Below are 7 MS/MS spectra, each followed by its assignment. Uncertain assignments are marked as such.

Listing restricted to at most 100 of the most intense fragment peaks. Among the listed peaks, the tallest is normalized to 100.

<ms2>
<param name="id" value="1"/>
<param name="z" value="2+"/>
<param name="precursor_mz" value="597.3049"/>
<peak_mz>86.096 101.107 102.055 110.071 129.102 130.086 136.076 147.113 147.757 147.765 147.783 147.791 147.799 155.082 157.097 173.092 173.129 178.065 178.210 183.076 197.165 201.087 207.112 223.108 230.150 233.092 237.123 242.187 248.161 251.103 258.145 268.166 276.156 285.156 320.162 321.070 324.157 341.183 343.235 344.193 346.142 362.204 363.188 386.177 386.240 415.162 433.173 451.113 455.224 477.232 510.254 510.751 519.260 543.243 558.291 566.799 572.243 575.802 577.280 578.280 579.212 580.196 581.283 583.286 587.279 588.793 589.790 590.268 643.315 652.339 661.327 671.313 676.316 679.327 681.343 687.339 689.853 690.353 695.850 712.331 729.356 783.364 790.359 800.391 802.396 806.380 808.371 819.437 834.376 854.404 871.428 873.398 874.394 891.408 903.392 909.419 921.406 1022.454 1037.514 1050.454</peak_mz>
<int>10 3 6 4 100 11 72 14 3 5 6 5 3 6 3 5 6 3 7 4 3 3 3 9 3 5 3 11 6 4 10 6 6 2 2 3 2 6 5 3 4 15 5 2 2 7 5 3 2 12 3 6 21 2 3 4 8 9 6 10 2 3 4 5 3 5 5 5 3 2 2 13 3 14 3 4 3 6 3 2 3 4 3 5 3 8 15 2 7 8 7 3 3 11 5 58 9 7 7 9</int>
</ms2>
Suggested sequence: unassigned

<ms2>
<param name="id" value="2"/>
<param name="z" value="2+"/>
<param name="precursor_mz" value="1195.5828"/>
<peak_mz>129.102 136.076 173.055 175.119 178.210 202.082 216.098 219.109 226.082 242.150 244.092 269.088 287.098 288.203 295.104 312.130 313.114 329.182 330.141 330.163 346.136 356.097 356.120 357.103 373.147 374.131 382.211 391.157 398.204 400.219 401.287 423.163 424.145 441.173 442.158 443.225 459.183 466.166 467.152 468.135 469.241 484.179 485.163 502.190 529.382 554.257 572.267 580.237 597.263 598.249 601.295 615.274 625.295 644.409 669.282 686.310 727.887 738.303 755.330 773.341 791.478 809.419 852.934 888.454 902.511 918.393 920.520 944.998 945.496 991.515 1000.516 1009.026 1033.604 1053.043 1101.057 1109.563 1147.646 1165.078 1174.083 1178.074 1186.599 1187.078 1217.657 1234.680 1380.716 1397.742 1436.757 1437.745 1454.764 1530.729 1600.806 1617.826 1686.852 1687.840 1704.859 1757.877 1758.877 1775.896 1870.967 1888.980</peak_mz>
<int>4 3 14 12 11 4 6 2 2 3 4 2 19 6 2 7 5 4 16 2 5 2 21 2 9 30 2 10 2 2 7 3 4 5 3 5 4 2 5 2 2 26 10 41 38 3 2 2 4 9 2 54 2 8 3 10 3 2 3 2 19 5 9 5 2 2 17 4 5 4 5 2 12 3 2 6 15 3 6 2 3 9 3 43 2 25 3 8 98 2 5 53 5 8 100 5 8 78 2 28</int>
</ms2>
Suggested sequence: (+42.01)-EN(+0.98)SQLASYGYSNLEFDKLIR
Posterior probability: 99%
Modified residues: acetylation on the N-terminus and deamidation on N2; Backbone bonds with an ion: 17 of 19
Fragment annotation: [(175.119, "y1"), (288.203, "y2"), (401.287, "y3"), (529.382, "y4"), (644.409, "y5"), (791.478, "y6"), (920.520, "y7"), (1033.604, "y8"), (1147.646, "y9"), (1234.680, "y10"), (1397.742, "y11"), (1454.764, "y12"), (727.887, "y12²⁺"), (1617.826, "y13"), (809.419, "y13²⁺"), (1704.859, "y14"), (852.934, "y14²⁺"), (1775.896, "y15"), (888.454, "y15²⁺"), (1888.980, "y16"), (944.998, "y16²⁺"), (1009.026, "y17²⁺"), (902.511, "y7-H2O"), (1217.657, "y10-NH3"), (1380.716, "y11-NH3"), (1436.757, "y12-H2O"), (1437.745, "y12-NH3"), (1600.806, "y13-NH3"), (1686.852, "y14-H2O"), (1687.840, "y14-NH3"), (1757.877, "y15-H2O"), (1758.877, "y15-NH3"), (1870.967, "y16-H2O"), (1000.516, "y17-NH3²⁺"), (1101.057, "y19-H2O²⁺"), (202.082, "internal-SN"), (216.098, "internal-SQ"), (242.150, "internal-QL"), (329.182, "internal-SQL"), (400.219, "internal-SQLA"), (136.076, "imm. Y"), (945.496, "y16²⁺ iso1")]

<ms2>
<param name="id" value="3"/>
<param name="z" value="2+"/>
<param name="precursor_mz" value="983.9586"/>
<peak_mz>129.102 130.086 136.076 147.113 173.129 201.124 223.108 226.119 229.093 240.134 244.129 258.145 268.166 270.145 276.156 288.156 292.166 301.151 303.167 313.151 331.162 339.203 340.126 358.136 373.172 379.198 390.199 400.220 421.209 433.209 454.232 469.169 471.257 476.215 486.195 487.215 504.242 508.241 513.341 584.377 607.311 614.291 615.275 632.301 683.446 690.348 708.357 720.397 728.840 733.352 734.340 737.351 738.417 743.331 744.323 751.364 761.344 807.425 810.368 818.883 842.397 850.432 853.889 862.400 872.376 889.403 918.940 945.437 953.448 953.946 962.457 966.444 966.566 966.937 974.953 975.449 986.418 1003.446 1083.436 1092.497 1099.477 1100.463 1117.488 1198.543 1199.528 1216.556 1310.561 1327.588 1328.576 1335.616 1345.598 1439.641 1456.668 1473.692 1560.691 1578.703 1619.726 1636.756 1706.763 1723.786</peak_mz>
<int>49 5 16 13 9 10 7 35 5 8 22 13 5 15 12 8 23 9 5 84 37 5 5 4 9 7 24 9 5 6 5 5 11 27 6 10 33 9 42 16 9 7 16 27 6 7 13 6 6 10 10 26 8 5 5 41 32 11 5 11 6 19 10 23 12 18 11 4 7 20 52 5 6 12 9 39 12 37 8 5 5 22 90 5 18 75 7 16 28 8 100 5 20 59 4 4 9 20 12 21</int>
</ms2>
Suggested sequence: (+42.01)-SISYKEVNNQEQNNEK isolated at M+1
Posterior probability: 99%
Modified residues: acetylation on the N-terminus; Backbone bonds with an ion: 15 of 15
Fragment annotation: [(147.113, "y1"), (276.156, "y2"), (390.199, "y3"), (504.242, "y4"), (632.301, "y5"), (761.344, "y6"), (889.403, "y7"), (1003.446, "y8"), (1117.488, "y9"), (1216.556, "y10"), (1345.598, "y11"), (1473.692, "y12"), (737.351, "y12²⁺"), (1636.756, "y13"), (818.883, "y13²⁺"), (1723.786, "y14"), (862.400, "y14²⁺"), (918.940, "y15²⁺"), (129.102, "y1-H2O"), (130.086, "y1-NH3"), (258.145, "y2-H2O"), (373.172, "y3-NH3"), (487.215, "y4-NH3"), (614.291, "y5-H2O"), (615.275, "y5-NH3"), (743.331, "y6-H2O"), (744.323, "y6-NH3"), (872.376, "y7-NH3"), (986.418, "y8-NH3"), (1099.477, "y9-H2O"), (1100.463, "y9-NH3"), (1198.543, "y10-H2O"), (1199.528, "y10-NH3"), (1327.588, "y11-H2O"), (1328.576, "y11-NH3"), (1456.668, "y12-NH3"), (728.840, "y12-NH3²⁺"), (1619.726, "y13-NH3"), (810.368, "y13-NH3²⁺"), (1706.763, "y14-NH3"), (853.889, "y14-NH3²⁺"), (974.953, "parent-NH3²⁺"), (173.129, "internal-IS-CO"), (201.124, "internal-IS"), (229.093, "internal-NN"), (292.166, "internal-YK"), (340.126, "internal-NNE-H2O"), (358.136, "internal-NNE"), (379.198, "internal-SYK"), (421.209, "internal-YKE"), (471.257, "internal-KEVN"), (486.195, "internal-NNQE"), (508.241, "internal-SYKE"), (136.076, "imm. Y"), (975.449, "parent-NH3²⁺ iso1")]

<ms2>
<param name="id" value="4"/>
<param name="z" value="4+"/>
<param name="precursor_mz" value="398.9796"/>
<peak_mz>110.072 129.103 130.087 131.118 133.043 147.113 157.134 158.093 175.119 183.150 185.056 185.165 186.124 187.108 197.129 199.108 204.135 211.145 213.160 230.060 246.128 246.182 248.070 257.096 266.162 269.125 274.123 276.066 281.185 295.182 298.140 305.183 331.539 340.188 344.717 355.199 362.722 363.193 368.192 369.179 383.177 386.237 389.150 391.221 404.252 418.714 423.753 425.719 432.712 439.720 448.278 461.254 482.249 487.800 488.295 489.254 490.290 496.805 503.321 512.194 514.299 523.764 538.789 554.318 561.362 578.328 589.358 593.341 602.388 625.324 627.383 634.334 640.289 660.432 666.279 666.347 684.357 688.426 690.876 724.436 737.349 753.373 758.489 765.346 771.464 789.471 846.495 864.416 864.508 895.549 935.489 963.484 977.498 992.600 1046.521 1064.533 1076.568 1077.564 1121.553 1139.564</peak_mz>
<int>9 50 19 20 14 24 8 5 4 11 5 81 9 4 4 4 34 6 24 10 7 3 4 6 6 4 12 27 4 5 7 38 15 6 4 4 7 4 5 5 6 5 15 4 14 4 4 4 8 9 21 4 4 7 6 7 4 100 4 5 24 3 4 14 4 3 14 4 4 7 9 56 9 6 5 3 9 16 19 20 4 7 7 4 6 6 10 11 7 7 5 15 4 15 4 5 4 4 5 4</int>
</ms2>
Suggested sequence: IVLC(+57.02)DPHRVVVTGK
Posterior probability: 99%
Modified residues: carbamidomethylation on C4; Backbone bonds with an ion: 12 of 13
Fragment annotation: [(147.113, "y1"), (204.135, "y2"), (305.183, "y3"), (404.252, "y4"), (503.321, "y5"), (602.388, "y6"), (758.489, "y7"), (895.549, "y8"), (448.278, "y8²⁺"), (992.600, "y9"), (496.805, "y9²⁺"), (331.539, "y9³⁺"), (554.318, "y10²⁺"), (634.334, "y11²⁺"), (690.876, "y12²⁺"), (213.160, "b2"), (129.103, "y1-H2O"), (130.087, "y1-NH3"), (186.124, "y2-H2O"), (187.108, "y2-NH3"), (386.237, "y4-H2O"), (487.800, "y9-H2O²⁺"), (488.295, "y9-NH3²⁺"), (625.324, "y11-H2O²⁺"), (185.165, "a2"), (246.128, "internal-LC(+57.02)-CO"), (248.070, "internal-C(+57.02)D-CO"), (274.123, "internal-LC(+57.02)"), (276.066, "internal-C(+57.02)D"), (389.150, "internal-LC(+57.02)D"), (391.221, "internal-PHR"), (490.290, "internal-PHRV"), (589.358, "internal-PHRVV"), (688.426, "internal-PHRVVV"), (110.072, "imm. H"), (133.043, "imm. C(cam)")]

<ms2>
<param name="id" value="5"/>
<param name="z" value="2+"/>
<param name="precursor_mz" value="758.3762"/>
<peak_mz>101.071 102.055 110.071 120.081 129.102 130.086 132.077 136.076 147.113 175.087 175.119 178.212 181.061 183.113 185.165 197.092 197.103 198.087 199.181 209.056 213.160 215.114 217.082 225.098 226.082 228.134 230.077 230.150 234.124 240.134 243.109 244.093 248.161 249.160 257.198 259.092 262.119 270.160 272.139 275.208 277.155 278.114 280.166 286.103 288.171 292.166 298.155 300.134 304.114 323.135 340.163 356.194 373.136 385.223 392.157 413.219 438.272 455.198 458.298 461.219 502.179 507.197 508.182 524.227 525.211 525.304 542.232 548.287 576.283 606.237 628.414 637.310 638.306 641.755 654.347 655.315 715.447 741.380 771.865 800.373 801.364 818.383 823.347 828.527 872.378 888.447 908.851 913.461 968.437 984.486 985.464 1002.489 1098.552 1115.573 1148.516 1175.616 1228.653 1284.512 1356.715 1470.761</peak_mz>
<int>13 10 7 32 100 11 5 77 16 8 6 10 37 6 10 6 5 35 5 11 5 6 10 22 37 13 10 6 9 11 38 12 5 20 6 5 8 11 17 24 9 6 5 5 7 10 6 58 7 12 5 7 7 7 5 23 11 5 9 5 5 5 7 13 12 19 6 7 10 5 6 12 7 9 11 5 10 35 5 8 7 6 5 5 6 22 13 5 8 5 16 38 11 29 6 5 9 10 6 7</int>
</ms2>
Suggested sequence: not identified

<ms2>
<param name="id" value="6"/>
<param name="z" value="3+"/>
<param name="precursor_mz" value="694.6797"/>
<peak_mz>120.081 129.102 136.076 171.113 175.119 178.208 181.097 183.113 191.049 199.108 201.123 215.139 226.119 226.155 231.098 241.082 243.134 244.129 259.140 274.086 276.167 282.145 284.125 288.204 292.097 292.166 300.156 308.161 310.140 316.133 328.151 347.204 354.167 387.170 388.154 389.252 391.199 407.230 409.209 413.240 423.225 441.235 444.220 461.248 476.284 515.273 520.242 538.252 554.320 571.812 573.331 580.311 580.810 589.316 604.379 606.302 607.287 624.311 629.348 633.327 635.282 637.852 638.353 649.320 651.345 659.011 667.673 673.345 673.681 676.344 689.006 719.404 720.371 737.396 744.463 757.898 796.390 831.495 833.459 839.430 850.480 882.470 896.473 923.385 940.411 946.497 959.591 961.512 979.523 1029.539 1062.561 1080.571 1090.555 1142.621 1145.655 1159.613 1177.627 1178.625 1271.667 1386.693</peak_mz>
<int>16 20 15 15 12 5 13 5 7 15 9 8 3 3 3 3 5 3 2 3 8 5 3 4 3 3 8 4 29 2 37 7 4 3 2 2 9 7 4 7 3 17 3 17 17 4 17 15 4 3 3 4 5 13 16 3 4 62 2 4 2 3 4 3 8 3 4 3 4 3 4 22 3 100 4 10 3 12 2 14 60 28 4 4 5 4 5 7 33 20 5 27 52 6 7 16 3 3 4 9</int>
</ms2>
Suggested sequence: (+42.01)-M(+15.99)TLYKDELFYDKSITR isolated at M+1
Posterior probability: 99%
Modified residues: acetylation on the N-terminus and oxidation on M1; Backbone bonds with an ion: 14 of 15
Fragment annotation: [(175.119, "y1"), (276.167, "y2"), (389.252, "y3"), (476.284, "y4"), (604.379, "y5"), (719.404, "y6"), (882.470, "y7"), (1029.539, "y8"), (515.273, "y8²⁺"), (1142.621, "y9"), (571.812, "y9²⁺"), (1271.667, "y10"), (1386.693, "y11"), (757.898, "y12²⁺"), (839.430, "y13²⁺"), (946.497, "y15²⁺"), (259.140, "y2-NH3"), (120.081, "imm. F"), (136.076, "imm. Y")]

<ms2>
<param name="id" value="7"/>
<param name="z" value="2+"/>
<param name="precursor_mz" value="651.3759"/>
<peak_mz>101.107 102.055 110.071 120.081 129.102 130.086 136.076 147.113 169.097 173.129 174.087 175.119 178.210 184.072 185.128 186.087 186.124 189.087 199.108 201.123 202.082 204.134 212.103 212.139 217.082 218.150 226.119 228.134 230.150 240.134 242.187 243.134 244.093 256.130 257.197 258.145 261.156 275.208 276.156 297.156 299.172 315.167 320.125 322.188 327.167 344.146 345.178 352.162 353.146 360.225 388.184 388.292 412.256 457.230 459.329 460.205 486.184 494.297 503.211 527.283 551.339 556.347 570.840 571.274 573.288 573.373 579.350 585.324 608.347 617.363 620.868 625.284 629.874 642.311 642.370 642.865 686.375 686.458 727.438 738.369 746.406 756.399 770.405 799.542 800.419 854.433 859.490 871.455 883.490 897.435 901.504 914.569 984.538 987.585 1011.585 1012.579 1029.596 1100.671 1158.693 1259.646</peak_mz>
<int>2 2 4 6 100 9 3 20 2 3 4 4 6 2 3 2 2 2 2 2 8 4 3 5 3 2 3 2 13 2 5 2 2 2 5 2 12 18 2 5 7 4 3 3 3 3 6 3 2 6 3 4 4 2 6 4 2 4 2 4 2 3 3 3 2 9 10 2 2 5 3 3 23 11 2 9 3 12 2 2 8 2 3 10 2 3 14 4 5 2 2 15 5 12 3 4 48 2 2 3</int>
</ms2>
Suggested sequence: (+42.01)-TKDDLLNAIKK isolated at M+1
Posterior probability: 99%
Modified residues: acetylation on the N-terminus; Backbone bonds with an ion: 10 of 10
Fragment annotation: [(147.113, "y1"), (275.208, "y2"), (388.292, "y3"), (459.329, "y4"), (573.373, "y5"), (686.458, "y6"), (799.542, "y7"), (914.569, "y8"), (1029.596, "y9"), (579.350, "y10²⁺"), (129.102, "y1-H2O"), (130.086, "y1-NH3"), (257.197, "y2-H2O"), (556.347, "y5-NH3"), (1011.585, "y9-H2O"), (1012.579, "y9-NH3"), (570.840, "y10-NH3²⁺"), (642.370, "parent-NH3²⁺"), (299.172, "internal-LNA"), (344.146, "internal-DDL"), (412.256, "internal-LLNA"), (457.230, "internal-DDLL"), (101.107, "imm. K"), (642.865, "parent-NH3²⁺ iso1")]

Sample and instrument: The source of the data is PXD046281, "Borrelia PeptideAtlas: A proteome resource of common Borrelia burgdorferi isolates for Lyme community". Sampled organism(s): Borreliella burgdorferi. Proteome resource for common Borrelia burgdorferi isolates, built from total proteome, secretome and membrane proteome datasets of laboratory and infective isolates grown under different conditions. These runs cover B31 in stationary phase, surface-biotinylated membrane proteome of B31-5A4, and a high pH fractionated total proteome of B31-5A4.